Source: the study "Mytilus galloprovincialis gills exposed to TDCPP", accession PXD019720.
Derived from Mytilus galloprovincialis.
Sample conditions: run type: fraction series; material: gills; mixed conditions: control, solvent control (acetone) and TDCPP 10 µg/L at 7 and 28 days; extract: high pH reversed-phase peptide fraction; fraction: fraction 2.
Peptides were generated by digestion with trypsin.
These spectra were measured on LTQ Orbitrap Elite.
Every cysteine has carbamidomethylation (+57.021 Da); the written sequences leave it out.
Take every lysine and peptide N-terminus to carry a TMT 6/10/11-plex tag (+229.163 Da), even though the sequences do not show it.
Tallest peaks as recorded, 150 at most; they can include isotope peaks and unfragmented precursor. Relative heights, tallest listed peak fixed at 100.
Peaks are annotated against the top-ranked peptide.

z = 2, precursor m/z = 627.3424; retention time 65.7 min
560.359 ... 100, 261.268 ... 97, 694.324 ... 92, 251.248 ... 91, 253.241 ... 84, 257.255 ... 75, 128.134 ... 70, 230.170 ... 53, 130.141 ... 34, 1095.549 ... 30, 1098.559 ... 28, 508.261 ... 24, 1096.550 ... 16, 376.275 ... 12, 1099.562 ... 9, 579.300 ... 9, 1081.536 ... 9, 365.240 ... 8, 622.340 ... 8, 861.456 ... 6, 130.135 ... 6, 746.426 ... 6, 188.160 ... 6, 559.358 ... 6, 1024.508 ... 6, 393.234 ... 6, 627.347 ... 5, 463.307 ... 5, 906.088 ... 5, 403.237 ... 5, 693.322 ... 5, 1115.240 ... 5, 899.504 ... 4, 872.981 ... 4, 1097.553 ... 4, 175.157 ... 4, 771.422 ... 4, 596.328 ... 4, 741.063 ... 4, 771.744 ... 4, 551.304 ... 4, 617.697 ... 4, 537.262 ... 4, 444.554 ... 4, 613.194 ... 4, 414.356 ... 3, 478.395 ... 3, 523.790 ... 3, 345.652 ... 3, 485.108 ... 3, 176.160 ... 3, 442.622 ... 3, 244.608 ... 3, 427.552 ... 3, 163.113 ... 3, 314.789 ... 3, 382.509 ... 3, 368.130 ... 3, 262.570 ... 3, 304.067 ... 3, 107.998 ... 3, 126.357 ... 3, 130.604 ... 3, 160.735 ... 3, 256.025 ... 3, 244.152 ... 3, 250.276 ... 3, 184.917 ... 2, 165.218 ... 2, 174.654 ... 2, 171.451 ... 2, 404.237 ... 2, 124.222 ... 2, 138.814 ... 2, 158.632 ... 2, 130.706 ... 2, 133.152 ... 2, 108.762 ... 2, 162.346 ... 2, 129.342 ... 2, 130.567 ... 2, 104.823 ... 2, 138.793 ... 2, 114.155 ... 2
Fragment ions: 376.28 y1 +K | 463.31 y2 +S | 560.36 y3 +P | 746.43 y5 +AD | 861.46 y6 +D | 393.23 b1 +Y | 508.26 b2 +D | 579.30 b3 +A | 694.32 b4 +D | 365.24 a1 | 551.30 a3 | 627.35 p(2+) | 230.17 tag ion | 128.13 reporter | 130.14 reporter | 130.14 reporter
Proposed sequence: YDADPSK (confidence 0.98)
Modifications: only the fixed ones
Chemical formula: C50[13C]8H90N10[15N]2O18
Monoisotopic mass: 1252.6705 Da
Error: -0.2 ppm
Explained intensity: 41%
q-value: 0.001
Stretches of unproven order: none